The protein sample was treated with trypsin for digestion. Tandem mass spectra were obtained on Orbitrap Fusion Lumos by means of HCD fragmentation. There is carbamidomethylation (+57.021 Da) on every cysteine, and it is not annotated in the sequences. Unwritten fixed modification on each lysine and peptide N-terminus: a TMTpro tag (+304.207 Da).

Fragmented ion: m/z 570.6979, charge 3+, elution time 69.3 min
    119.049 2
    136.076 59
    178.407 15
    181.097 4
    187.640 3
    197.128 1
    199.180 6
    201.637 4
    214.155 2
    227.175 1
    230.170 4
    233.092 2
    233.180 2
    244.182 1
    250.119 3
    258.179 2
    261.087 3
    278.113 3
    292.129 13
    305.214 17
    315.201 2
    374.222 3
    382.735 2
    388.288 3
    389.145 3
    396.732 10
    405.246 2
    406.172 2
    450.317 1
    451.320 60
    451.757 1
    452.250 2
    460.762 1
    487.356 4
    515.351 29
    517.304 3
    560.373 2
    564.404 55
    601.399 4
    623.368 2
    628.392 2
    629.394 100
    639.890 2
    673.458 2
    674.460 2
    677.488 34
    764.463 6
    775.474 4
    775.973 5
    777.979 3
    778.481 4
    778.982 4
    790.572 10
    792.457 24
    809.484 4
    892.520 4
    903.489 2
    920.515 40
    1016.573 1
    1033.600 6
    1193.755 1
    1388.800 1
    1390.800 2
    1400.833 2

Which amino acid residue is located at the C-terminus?
The residue is lysine (K).

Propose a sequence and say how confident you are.
1. PLNYQILLK - 99%

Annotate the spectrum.
136.076 -> immonium Y; 199.180 -> int(IL-CO); 227.175 -> int(IL); 250.119 -> int(NY-CO); 278.113 -> int(NY); 292.129 -> int(YQ); 305.214 -> whole tag; 406.172 -> int(NYQ); 451.320 -> y(1); 487.356 -> a(2); 515.351 -> b(2); 564.404 -> y(2); 601.399 -> a(3); 629.394 -> b(3); 677.488 -> y(3); 764.463 -> a(4); 790.572 -> y(4); 792.457 -> b(4); 892.520 -> a(5); 903.489 -> b(5)-NH3; 920.515 -> b(5); 1016.573 -> b(6)-NH3; 1033.600 -> b(6)

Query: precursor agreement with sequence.
Theory gives m/z 570.6985; the error is then -1.1 ppm.

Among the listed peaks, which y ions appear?
y1, y2, y3 and y4.